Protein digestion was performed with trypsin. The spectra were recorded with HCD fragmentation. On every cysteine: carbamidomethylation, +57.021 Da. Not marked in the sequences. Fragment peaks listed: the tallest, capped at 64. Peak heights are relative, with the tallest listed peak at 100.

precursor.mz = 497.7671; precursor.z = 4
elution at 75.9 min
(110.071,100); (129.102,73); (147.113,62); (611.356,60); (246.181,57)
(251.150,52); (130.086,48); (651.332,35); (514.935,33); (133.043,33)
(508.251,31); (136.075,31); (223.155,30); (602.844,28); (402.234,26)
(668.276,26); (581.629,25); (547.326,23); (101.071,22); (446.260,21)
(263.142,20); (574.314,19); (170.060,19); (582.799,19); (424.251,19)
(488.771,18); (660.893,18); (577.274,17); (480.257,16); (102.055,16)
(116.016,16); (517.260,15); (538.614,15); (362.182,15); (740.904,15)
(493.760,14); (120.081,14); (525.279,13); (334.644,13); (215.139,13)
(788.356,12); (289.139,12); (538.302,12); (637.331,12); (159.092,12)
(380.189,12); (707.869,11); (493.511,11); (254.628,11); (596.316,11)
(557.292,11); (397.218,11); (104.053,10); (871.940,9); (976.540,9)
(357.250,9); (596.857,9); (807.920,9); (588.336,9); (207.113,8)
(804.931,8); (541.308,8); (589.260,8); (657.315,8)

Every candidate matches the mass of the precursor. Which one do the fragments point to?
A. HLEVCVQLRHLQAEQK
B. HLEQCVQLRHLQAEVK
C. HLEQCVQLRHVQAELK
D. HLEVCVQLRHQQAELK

B

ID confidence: confident, 99%
Peaks accounted for:
| m/z | ion |
|---|---|
| 101.071 | immonium Q |
| 102.055 | immonium E |
| 110.071 | immonium H |
| 129.102 | y1-H2O |
| 130.086 | y1-NH3 |
| 133.043 | immonium C(cam) |
| 147.113 | y1 |
| 223.155 | a2 |
| 246.181 | y2 |
| 251.150 | b2 |
| 254.628 | b4²⁺ |
| 334.644 | b5²⁺ |
| 362.182 | b3-H2O |
| 380.189 | b3 |
| 446.260 | y4 |
| 480.257 | a4 |
| 493.511 | p-NH3⁴⁺ |
| 493.760 | p-NH3⁴⁺ M+1 |
| 508.251 | b4 |
| 514.935 | b12³⁺ |
| 538.614 | b13³⁺ |
| 547.326 | y9²⁺ |
| 557.292 | y5-NH3 |
| 574.314 | y5 |
| 581.629 | b14³⁺ |
| 582.799 | b9²⁺ |
| 602.844 | y10-NH3²⁺ |
| 611.356 | y10²⁺ |
| 651.332 | b10²⁺ |
| 660.893 | y11²⁺ |
| 668.276 | b5 |
| 707.869 | b11²⁺ |
| 740.904 | y12²⁺ |
| 804.931 | y13²⁺ |
| 871.940 | b14²⁺ |